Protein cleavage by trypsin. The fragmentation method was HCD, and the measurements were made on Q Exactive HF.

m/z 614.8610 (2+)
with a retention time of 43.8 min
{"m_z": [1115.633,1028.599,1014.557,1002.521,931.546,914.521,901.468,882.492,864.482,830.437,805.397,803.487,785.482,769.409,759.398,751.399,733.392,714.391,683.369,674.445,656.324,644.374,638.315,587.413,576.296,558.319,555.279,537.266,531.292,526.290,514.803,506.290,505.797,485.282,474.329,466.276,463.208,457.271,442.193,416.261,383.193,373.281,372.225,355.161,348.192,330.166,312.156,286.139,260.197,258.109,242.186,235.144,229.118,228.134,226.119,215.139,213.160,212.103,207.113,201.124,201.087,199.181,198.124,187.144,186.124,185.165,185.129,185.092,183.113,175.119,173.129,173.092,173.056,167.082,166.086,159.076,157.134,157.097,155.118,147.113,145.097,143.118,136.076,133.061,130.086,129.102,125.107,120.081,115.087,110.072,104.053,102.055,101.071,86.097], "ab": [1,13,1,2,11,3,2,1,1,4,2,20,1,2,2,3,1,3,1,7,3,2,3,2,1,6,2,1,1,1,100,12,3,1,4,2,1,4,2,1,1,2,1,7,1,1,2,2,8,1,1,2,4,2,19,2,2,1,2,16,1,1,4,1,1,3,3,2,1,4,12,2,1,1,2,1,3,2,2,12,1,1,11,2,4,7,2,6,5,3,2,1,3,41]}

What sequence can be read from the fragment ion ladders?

With m/z 614.8610 and charge 2+, the precursor has a neutral mass of 1227.707 Da.

y series, read from the C-terminus, starting from water plus a proton (19.018):
y1 147.113: +128.095 = K
y2 260.197: +113.084 = L/I
y3 373.281: +113.084 = L/I
y4 474.329: +101.048 = T
y5 587.413: +113.084 = L/I
y6 674.445: +87.032 = S
y7 803.487: +129.042 = E
y8 931.546: +128.059 = Q
y9 1028.599: +97.053 = P
y10 1115.633: +87.034 = S
Whole peptide (MH+) minus the last y ion: 113.08 = L/I

b series (read from the N-terminus; start 1.007, a proton):
b2 201.124: +200.117 = a gap (could be L/I + S, or T + V, in either order)
b 555.279: +354.155 = an unassigned stretch

Assigned peptide LSPQESLTILK, theoretical mass 1227.707 Da. The masses do not tell L from I, so that choice is not read from the ladders.

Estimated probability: 99%
Ion assignments: 86.097 -> L/I immonium, 101.071 -> Q immonium, 102.055 -> E immonium, 129.102 -> y1-H2O, 130.086 -> y1-NH3, 147.113 -> y1, 157.097 -> int SP-CO, 167.082 -> int SP-H2O, 173.129 -> a2, 183.113 -> b2-H2O, 185.092 -> int SP, 187.144 -> int LT-CO, 198.124 -> int PQ-CO, 201.124 -> b2, 215.139 -> int LT, 226.119 -> int PQ, 242.186 -> y2-H2O, 258.109 -> int QE, 260.197 -> y2, 312.156 -> int ESL-H2O, 330.166 -> int ESL, 355.161 -> int PQE, 373.281 -> y3, 442.193 -> int SPQE, 457.271 -> y8-H2O 2+, 466.276 -> y8 2+, 474.329 -> y4, 505.797 -> y9-H2O 2+, 506.290 -> y9-NH3 2+, 514.803 -> y9 2+, 537.266 -> b5-H2O, 555.279 -> b5, 558.319 -> y10 2+, 587.413 -> y5, 656.324 -> int PQESLT, 674.445 -> y6, 785.482 -> y7-H2O, 803.487 -> y7, 914.521 -> y8-NH3, 931.546 -> y8, 1028.599 -> y9, 1115.633 -> y10